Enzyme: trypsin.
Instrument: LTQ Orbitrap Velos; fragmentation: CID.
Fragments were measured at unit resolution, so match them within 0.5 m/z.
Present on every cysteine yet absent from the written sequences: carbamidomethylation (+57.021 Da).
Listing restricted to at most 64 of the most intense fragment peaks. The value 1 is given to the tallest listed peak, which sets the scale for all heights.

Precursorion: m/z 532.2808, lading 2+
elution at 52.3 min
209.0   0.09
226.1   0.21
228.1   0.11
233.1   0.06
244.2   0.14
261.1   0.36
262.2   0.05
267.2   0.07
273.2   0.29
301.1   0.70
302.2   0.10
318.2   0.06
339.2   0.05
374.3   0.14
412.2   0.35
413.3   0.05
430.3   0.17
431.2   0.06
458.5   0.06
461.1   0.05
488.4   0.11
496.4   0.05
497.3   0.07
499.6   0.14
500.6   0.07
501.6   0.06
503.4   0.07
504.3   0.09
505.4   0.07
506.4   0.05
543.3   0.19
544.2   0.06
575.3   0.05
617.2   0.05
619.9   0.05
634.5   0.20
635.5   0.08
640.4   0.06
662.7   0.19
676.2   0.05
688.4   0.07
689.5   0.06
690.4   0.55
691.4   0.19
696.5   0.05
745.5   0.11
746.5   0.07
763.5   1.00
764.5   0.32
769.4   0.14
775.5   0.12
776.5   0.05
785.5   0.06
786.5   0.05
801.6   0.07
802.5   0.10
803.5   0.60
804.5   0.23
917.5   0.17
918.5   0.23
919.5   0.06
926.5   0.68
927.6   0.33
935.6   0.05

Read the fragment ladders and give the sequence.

Precursor m/z 532.2808, charge 2+, neutral mass 1062.547 Da.

Reading from the C-terminal end, the y series starts at water plus a proton (19.018):
y2 261.1: +242.1 = a gap, perhaps E + L/I, or K/Q + N
y3 374.3: +113.2 = L/I
y5 634.5: +260.2 = a gap, perhaps E + M, or F + L/I, or L/I + M(+15.99), or P + Y
y6 763.5: +129.0 = E
y7 926.5: +163.0 = Y
Last y -> MH+ (whole peptide): 137.1 = H

From a start of one proton (1.007), the b ions read from the N-terminal end:
b2 301.1: +300.1 = a gap, perhaps H + Y, or N + W
b3 430.3: +129.2 = E
b4 543.3: +113.0 = L/I
b5 690.4: +147.1 = F
b6 803.5: +113.1 = L/I
b7 917.5: +114.0 = N
From the final b ion to the full peptide (MH+, water subtracted): 128.0 = K/Q

Match: HYEIFINK, calculated mass 1062.550 Da. The masses do not tell L from I or K from Q, so that choice is not read from the ladders.

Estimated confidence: 0.99
Peak labels: 763.5 -> y6, 301.1 -> b2, 926.5 -> y7, 803.5 -> b6, 690.4 -> b5, 261.1 -> y2, 412.2 -> b3-H2O, 927.6 -> y7 isotope, 764.5 -> y6 isotope, 273.2 -> a2, 804.5 -> b6 isotope, 634.5 -> y5, 691.4 -> b5 isotope, 543.3 -> b4, 917.5 -> b7, 430.3 -> b3, 244.2 -> y2-NH3, 374.3 -> y3, 775.5 -> a6, 745.5 -> y6-H2O, 504.3 -> y4-NH3, 635.5 -> y5 isotope, 785.5 -> b6-H2O, 544.2 -> b4 isotope, 431.2 -> b3 isotope, 413.3 -> b3-H2O isotope